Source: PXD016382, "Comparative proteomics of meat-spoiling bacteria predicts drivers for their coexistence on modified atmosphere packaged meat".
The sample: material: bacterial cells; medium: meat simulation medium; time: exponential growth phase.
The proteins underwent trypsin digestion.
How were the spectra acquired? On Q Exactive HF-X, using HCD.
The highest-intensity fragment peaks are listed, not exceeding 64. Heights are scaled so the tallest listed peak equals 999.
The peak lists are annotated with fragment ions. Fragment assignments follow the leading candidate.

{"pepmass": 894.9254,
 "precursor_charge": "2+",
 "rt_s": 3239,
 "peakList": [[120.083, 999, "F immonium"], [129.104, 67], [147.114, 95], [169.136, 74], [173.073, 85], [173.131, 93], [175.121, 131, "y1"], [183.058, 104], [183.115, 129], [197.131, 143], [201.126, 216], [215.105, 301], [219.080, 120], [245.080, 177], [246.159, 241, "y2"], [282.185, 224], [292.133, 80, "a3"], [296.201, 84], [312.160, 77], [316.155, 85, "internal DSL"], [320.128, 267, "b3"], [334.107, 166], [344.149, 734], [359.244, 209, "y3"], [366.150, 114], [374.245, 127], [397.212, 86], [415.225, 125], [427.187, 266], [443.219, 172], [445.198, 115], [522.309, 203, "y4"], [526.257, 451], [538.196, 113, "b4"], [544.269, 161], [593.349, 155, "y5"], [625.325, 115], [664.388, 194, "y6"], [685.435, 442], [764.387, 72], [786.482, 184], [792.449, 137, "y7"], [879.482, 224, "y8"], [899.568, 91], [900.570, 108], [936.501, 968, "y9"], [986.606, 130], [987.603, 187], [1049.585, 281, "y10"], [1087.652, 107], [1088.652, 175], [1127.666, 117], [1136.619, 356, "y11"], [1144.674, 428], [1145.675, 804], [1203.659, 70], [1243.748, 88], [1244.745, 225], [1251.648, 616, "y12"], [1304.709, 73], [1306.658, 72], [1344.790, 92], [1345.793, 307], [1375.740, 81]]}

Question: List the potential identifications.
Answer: DGFW[+31.9898]DSLGSQAAYIAR
P(correct): 90%

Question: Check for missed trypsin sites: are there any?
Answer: Count: 0.